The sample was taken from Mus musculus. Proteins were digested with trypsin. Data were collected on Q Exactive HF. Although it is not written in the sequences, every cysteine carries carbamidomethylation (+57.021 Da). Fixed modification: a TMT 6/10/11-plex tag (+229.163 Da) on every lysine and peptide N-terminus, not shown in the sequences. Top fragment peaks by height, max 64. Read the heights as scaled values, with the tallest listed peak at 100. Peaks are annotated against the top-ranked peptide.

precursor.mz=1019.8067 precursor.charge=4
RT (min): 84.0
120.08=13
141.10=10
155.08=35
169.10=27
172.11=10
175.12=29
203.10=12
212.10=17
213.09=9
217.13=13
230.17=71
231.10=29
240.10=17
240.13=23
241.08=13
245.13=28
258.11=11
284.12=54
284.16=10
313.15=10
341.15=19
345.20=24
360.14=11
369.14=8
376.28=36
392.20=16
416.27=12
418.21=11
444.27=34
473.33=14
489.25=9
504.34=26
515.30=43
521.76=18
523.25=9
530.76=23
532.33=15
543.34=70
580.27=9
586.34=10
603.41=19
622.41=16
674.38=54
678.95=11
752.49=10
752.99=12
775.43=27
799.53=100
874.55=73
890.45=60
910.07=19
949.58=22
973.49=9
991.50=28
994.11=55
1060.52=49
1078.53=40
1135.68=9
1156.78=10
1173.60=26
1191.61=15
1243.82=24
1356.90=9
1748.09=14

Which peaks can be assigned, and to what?
376.28 [y1]; 504.34 [y2]; 603.41 [y3]; 799.53 [y5]; 1156.78 [y6]; 1243.82 [y7]; 622.41 [y7^2]; 1356.90 [y8]; 678.95 [y8^2]; 752.49 [y9^2]; 1748.09 [y11]; 874.55 [y11^2]; 910.07 [y12^2]; 994.11 [y14^2]; 1135.68 [y17^2]; 345.20 [b1]; 444.27 [b2]; 543.34 [b3]; 674.38 [b4]; 775.43 [b5]; 890.45 [b6]; 991.50 [b7]; 1078.53 [b8]; 1191.61 [b9]; 973.49 [b7-18]; 1060.52 [b8-18]; 1173.60 [b9-18]; 416.27 [a2]; 141.10 [internal PA-28]; 155.08 [internal GP]; 169.10 [internal PA]; 203.10 [internal TE-28]; 212.10 [internal GPG]; 213.09 [internal TE-18]; 217.13 [internal PF-28]; 231.10 [internal TE]; 240.10 [internal EQ-18]; 240.13 [internal PAA]; 245.13 [internal PF]; 258.11 [internal EQ]; 284.12 [internal PGE]; 341.15 [internal GPGE]; 360.14 [internal TEE]; 392.20 [internal PFF]; 523.25 [internal PGEPAA]; 949.58 [internal PFFISK]; 120.08 [immonium F]; 230.17 [tag ion]; 752.99 [y9^2 isotope]

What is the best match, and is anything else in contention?
DVVMTDTSITEEQAGPGEPAAPFFISKPVVQK (almost certain, 99%)

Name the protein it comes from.
Titin (Ttn, A2ASS6), residues 1063 to 1094.

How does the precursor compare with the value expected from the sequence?
Computed m/z 1019.8022, giving +4.4 ppm error.